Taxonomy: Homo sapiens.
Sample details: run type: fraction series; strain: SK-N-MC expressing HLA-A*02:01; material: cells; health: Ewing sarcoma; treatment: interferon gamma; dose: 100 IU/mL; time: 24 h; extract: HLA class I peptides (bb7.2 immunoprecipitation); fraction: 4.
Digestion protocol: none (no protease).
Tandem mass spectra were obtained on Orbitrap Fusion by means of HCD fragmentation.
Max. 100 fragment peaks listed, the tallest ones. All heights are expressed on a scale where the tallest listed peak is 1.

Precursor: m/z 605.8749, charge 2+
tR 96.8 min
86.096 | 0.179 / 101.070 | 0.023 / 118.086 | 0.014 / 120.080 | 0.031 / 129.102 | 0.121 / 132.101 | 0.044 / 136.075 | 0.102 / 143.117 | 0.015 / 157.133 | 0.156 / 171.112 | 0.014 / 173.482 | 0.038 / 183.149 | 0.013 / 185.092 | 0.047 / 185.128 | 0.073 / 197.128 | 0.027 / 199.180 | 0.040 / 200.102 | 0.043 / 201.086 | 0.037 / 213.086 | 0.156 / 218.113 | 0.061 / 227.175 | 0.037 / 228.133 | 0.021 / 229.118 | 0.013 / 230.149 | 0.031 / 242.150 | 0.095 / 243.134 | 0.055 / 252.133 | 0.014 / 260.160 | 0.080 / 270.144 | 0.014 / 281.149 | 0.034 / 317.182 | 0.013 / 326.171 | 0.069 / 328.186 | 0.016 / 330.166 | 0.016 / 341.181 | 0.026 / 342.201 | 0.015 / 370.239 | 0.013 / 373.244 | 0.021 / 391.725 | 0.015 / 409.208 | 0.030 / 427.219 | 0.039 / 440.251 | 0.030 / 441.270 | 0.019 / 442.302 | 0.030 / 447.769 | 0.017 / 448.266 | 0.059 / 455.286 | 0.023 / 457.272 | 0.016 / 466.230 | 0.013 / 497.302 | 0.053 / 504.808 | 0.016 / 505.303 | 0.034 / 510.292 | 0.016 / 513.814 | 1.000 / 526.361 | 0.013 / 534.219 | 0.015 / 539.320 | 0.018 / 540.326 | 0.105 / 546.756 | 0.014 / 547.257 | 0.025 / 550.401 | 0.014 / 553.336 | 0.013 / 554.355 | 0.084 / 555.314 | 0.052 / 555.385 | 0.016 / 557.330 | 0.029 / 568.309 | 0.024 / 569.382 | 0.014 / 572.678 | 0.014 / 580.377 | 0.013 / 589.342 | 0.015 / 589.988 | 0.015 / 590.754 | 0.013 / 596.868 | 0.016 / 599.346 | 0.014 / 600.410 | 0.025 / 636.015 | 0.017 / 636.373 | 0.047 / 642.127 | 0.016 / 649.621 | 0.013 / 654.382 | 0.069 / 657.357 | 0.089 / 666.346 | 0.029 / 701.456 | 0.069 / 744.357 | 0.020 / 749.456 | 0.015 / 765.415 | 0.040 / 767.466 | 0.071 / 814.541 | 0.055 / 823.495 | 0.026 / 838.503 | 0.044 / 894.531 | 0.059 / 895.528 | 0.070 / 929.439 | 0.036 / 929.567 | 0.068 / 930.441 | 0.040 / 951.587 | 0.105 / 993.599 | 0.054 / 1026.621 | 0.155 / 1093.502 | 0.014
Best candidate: ALPDLTKVIQL (99%)
Mods: none
Calculated mass: 1209.7333 Da
Precursor error: +1.6 ppm
Cleavages seen: 8 of 10
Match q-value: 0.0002
Protein: DnaJ homolog subfamily C member 3 (DNAJC3, Q13217)
Protein's organism: Homo sapiens
Order not shown by the fragments: A1-L2, K7-V8
What each peak is: immonium L/I 86.096; immonium Q 101.070; y1 132.101; a2 157.133; int. PD-CO 185.092; b2 185.128; int. PD 213.086; int. DL 229.118; int. TK 230.149; y2-H2O 242.150; y2-NH3 243.134; y2 260.160; int. LPD 326.171; int. DLT 330.166; y3 373.244; int. PDLT 427.219; int. LTKV 442.302; y4-NH3 455.286; y9-H2O^2+ 504.808; y9-NH3^2+ 505.303; b5 510.292; y9^2+ 513.814; b10^2+ 540.326; int. PDLTK 555.314; p-H2O^2+ 596.868; y5 600.410; int. PDLTKV 654.382; y6 701.456; y7 814.541; b8 838.503; y8 929.567; b9 951.587; y9 1026.621
Another precursor seems to contribute: LLLDVPTAAVQA/2 at m/z 605.86, with y2 218.113; b2 227.175; y3 317.182; b5 554.355; y7 657.357; b8 823.495; b9 894.531; b10 993.599